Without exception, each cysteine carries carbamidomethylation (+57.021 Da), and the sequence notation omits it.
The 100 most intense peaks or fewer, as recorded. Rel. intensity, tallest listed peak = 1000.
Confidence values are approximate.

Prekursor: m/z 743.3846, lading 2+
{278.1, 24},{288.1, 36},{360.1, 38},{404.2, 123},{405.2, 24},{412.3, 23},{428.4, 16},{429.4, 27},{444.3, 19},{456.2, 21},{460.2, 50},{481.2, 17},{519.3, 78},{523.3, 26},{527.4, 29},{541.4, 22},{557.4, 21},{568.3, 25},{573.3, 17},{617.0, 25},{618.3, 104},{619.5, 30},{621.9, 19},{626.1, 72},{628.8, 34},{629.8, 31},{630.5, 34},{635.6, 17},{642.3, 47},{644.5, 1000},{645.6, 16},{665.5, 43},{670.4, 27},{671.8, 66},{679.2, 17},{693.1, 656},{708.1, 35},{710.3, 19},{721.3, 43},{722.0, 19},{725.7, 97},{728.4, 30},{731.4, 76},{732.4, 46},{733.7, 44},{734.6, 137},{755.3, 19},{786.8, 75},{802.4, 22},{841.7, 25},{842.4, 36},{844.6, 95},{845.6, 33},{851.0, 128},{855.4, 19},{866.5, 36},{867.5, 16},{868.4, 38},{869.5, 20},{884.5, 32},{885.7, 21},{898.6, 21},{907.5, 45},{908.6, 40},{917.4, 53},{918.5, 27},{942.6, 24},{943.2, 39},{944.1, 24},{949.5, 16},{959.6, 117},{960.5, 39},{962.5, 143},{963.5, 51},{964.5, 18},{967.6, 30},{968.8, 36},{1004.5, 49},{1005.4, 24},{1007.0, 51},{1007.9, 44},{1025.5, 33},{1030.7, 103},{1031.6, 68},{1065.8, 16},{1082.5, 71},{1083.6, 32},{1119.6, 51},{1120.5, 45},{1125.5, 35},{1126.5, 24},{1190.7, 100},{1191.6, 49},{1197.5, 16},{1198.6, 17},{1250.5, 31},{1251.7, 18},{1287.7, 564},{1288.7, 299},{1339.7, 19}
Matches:
- TPPCADLLVDTGVK (confidence 99%)
Chemical formula: C64H108N16O22S
Bond coverage: 11 of 13
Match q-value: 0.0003
Taxon: Thermaerobacillus caldiproteolyticus
Order not shown by the fragments: T11-V13
Fragment assignments: y4 = 404.2, y4 M+1 = 405.2, b4 = 456.2, y5 = 519.3, b5 = 527.4, y6 = 618.3, y6 M+1 = 619.5, b6 = 642.3, y12++ = 644.5, y13++ = 693.1, y7 = 731.4, y7 M+1 = 732.4, precursor-H2O++ = 734.6, b7 = 755.3, y8 = 844.6, y8 M+1 = 845.6, b8 = 868.4, b8 M+1 = 869.5, y9-NH3 = 942.6, b9-H2O = 949.5, y9 = 959.6, y9 M+1 = 960.5, b9 = 967.6, y10 = 1030.7, y10 M+1 = 1031.6, b10 = 1082.5, b10 M+1 = 1083.6, y11 = 1190.7, y11 M+1 = 1191.6, y12 = 1287.7, y12 M+1 = 1288.7, b13 = 1339.7

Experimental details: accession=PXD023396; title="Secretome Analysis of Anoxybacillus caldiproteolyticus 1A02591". Material from Thermaerobacillus caldiproteolyticus was analysed. Sample conditions: strain: 1A02591; material: culture supernatant (secretome); medium: casein medium (0.3% casein, 0.2% yeast extract, artificial seawater, pH 7.5); time: 12 h growth at 55°C; extract: TCA/acetone precipitated proteins, trypsin digest; genome: JAEILW000000000. Digest: trypsin. The instrument was LTQ Orbitrap Elite, and the fragmentation method was CID. Expect fragment mass errors of up to 0.5 m/z.